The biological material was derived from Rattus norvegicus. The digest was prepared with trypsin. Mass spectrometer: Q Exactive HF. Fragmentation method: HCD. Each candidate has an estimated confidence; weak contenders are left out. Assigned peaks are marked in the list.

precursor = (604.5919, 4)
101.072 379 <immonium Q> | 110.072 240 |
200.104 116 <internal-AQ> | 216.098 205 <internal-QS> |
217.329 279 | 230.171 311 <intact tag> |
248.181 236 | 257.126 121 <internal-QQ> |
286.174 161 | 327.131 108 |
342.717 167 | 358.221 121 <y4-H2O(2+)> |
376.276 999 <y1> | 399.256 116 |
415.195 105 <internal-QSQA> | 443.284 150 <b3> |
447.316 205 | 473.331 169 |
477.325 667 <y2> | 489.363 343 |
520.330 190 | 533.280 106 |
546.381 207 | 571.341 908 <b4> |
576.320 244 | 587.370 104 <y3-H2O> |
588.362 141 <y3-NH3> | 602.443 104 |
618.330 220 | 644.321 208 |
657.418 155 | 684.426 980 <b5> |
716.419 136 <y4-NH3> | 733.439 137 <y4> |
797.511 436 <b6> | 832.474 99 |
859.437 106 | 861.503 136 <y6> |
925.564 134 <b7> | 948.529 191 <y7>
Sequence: (+229.16)-AAAQLLQSQAQQSGAQQTK(+229.16) (confident)
Precursor mass error: +4.2 ppm | Backbone bonds with an ion: 10 of 18 | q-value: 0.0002 | Order not fixed by the main ion series: A1-A3, S8-Q12, G14-A15